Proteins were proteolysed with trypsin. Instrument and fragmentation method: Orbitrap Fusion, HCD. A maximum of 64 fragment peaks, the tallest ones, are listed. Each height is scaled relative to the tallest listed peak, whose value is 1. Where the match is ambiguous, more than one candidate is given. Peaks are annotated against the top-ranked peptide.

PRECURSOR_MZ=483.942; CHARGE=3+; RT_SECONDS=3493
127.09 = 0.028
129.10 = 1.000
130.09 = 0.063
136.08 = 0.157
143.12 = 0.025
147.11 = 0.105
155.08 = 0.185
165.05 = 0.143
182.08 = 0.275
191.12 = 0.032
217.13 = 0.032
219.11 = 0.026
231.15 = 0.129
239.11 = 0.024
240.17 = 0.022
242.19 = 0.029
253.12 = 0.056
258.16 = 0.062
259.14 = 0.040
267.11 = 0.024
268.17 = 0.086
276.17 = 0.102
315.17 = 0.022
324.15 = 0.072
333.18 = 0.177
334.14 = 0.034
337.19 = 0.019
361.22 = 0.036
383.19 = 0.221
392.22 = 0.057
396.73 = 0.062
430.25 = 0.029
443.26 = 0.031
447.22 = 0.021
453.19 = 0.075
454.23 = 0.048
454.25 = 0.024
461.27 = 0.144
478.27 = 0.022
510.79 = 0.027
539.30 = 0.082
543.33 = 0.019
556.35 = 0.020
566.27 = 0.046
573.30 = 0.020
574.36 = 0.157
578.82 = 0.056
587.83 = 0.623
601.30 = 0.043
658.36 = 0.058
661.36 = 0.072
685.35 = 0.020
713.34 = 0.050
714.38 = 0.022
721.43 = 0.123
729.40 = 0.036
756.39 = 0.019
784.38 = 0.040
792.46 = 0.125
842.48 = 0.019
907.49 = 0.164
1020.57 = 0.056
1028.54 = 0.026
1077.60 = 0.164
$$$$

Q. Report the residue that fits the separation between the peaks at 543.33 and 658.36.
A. gap=115.03; residue=aspartate (D); residue mass=115.03

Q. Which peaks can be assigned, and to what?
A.
internal-PG-CO 127.09
y1-H2O 129.10
y1-NH3 130.09
y1 147.11
internal-PG 155.08
internal-AF-CO 191.12
internal-AF 219.11
internal-LK 242.19
b2-H2O 258.16
b2-NH3 259.14
internal-PGL 268.17
b2 276.17
y3-H2O 315.17
y3 333.18
internal-DAF 334.14
y6 2+ 361.22
internal-PGLD 383.19
y11 3+ 392.22
y7 2+ 396.73
b4 430.25
y4-H2O 443.26
internal-LDAF 447.22
internal-PGLDA 454.23
y8 2+ 454.25
y4 461.27
parent-NH3 3+ 478.27
y9 2+ 510.79
y10 2+ 539.30
b5 543.33
y5-H2O 556.35
y5 574.36
internal-PGLDAF 601.30
b6 658.36
y12 2+ 661.36
y6 721.43
b7 729.40
y7 792.46
y8 907.49
y9 1020.57
y10 1077.60

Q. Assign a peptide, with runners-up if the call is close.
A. KFPGLDAFLKGEK (very high)